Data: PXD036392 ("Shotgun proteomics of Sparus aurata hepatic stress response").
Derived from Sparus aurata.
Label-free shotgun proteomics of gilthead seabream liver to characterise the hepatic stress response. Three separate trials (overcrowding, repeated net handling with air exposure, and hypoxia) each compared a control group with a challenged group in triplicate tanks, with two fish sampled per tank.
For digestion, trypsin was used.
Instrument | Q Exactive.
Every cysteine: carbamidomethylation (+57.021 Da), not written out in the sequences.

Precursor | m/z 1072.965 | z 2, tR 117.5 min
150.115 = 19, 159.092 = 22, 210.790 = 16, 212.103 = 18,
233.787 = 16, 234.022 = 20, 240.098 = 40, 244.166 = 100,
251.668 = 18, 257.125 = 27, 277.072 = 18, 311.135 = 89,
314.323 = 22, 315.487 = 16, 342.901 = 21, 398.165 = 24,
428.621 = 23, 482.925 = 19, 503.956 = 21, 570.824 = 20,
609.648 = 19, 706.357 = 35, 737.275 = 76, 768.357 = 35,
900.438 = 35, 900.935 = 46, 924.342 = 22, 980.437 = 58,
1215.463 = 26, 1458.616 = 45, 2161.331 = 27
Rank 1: QQASCLGFSGEPDFDFDPK (weak, 60%)
Ion assignments: y2 (244.166); y6 (768.357); y8 (980.437); b2 (257.125); b2-17 (240.098); b3-17 (311.135); b4-17 (398.165); int(PDFDFD) (737.275)